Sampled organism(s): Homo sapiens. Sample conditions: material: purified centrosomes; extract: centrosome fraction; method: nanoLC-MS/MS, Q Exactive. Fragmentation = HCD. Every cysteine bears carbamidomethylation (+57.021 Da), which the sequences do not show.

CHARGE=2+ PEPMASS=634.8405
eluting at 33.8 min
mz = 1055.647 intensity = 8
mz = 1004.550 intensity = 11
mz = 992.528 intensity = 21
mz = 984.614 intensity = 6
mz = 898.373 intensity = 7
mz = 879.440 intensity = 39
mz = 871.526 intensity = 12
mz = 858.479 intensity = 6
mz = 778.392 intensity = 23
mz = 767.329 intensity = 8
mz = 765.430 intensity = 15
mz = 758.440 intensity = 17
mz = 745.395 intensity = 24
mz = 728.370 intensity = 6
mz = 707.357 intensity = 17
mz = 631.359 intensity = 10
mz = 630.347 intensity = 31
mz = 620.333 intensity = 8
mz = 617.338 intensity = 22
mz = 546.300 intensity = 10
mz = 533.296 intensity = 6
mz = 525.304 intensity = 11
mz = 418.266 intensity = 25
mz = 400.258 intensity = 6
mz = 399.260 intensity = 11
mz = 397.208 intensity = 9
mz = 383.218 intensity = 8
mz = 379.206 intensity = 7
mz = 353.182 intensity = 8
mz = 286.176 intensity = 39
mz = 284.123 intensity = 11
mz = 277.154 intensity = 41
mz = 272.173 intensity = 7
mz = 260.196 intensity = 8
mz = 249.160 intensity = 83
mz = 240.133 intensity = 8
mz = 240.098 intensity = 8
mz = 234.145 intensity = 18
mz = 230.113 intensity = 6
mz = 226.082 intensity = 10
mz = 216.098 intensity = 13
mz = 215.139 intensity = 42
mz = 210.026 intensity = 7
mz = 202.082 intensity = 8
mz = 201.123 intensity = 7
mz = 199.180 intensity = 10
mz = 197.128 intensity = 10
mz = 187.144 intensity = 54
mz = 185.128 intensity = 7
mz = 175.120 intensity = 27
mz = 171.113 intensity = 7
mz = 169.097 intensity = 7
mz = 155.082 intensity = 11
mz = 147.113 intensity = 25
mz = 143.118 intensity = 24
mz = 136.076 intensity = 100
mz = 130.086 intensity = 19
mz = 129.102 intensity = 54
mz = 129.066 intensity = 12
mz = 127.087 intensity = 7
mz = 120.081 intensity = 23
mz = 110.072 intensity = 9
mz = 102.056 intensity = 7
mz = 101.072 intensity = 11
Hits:
1) YLITASSDGTLK (almost certain)
Mods: none
Precursor mass error: +0.4 ppm
Backbone bonds with an ion: 8 of 11
Organism: Homo sapiens
Order not shown by the fragments: Y1-L2, G9-T10
Assignments:
y1-H2O	129.10
y1-NH3	130.09
Imm-Y	136.08
y1	147.11
a2	249.16
y2	260.20
b2	277.15
internal ITA	286.18
internal LITA	399.26
y4-H2O	400.26
y4	418.27
y5	533.30
y7	707.36
y8	778.39
y9	879.44
y10	992.53